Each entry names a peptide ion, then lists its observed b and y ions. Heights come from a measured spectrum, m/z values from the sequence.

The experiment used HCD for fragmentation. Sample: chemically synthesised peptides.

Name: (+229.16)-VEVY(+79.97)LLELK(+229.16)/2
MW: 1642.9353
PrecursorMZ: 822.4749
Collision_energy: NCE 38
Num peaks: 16
329.24 79 b(1)
376.28 100 y(1)
458.28 89 b(2)
489.36 78 y(2)
557.35 40 b(3)
618.40 38 y(3)
731.49 25 y(4)
800.38 30 b(4)
844.57 17 y(5)
913.46 26 b(5)
1026.55 20 b(6)
1087.60 11 y(6)
1155.59 26 b(7)
1186.67 12 y(7)
1268.67 9 b(8)
1315.71 3 y(8)

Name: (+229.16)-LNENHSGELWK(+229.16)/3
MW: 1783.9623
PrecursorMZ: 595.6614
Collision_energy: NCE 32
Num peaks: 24
338.22 1 y(3)++
343.25 5 b(1)
376.28 52 y(1)
419.22 54 b(5)++
457.30 6 b(2)
462.74 41 b(6)++
491.25 20 b(7)++
543.30 9 y(7)++
555.77 99 b(8)++
562.36 100 y(2)
600.32 4 y(8)++
612.31 28 b(9)++
675.44 50 y(3)
700.38 91 b(4)
705.35 4 b(10)++
721.86 1 y(10)++
804.48 16 y(4)
837.44 11 b(5)
861.50 62 y(5)
924.47 1 b(6)
948.54 49 y(6)
1085.59 1 y(7)
1110.54 2 b(8)
1223.62 2 b(9)

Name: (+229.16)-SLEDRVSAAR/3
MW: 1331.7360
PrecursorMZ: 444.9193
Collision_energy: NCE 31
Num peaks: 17
175.12 24 y(1)
202.62 1 y(4)++
246.16 3 y(2)
317.19 11 y(3)
330.20 67 y(6)++
387.71 100 y(7)++
404.23 36 y(4)
415.73 20 b(5)++
430.29 15 b(2)
452.24 2 y(8)++
465.27 2 b(6)++
503.29 24 y(5)
508.78 10 b(7)++
544.30 22 b(8)++
559.33 53 b(3)
579.82 36 b(9)++
674.36 30 b(4)

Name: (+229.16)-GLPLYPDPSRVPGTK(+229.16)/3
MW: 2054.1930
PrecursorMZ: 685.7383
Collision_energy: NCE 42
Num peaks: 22
287.19 44 b(1)
316.20 4 y(4)++
376.28 10 y(1)
400.28 58 b(2)
443.79 2 y(6)++
477.32 2 y(2)
487.30 2 y(7)++
497.33 7 b(3)
534.34 7 y(3)
535.83 100 y(8)++
610.41 23 b(4)
631.40 43 y(4)
641.87 2 y(10)++
663.37 2 b(10)++
723.40 1 y(11)++
730.47 7 y(5)
773.48 12 b(5)
828.47 4 y(13)++
870.53 1 b(6)
985.56 10 b(7)
1070.65 5 y(8)
1282.73 1 y(10)

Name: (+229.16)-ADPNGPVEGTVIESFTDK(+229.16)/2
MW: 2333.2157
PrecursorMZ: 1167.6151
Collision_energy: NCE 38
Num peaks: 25
301.21 13 b(1)
376.28 43 y(1)
416.23 100 b(2)
491.30 6 y(2)
513.29 2 b(3)
592.35 9 y(3)
627.33 10 b(4)
684.35 11 b(5)
739.42 5 y(4)
781.40 2 b(6)
826.45 14 y(5)
880.47 5 b(7)
955.49 10 y(6)
1009.52 5 b(8)
1066.54 2 b(9)
1068.58 8 y(7)
1266.65 3 b(11)
1268.69 2 y(9)
1325.71 7 y(10)
1379.74 2 b(12)
1454.76 3 y(11)
1508.78 1 b(13)
1650.88 1 y(13)
1707.90 1 y(14)
1919.00 2 y(16)

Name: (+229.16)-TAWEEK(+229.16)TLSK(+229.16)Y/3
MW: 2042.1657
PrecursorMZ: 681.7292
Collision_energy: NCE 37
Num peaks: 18
331.22 83 b(1)
402.26 67 b(2)
539.34 33 y(2)
588.33 67 b(3)
599.38 83 y(6)++
602.34 33 b(6)++
626.37 100 y(3)
652.87 50 b(7)++
663.91 67 y(7)++
709.41 50 b(8)++
717.38 67 b(4)
728.43 50 y(8)++
739.46 67 y(4)
752.92 17 b(9)++
821.47 83 y(9)++
840.50 83 y(5)
846.42 67 b(5)
856.98 83 y(10)++

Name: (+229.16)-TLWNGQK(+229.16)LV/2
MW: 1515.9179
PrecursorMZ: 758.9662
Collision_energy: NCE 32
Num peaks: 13
331.22 54 b(1)
444.30 46 b(2)
588.43 28 y(3)
630.38 37 b(3)
643.88 63 b(7)++
700.43 100 b(8)++
744.42 27 b(4)
773.51 31 y(5)
801.45 10 b(5)
887.55 43 y(6)
929.50 11 b(6)
1073.63 48 y(7)
1186.71 32 y(8)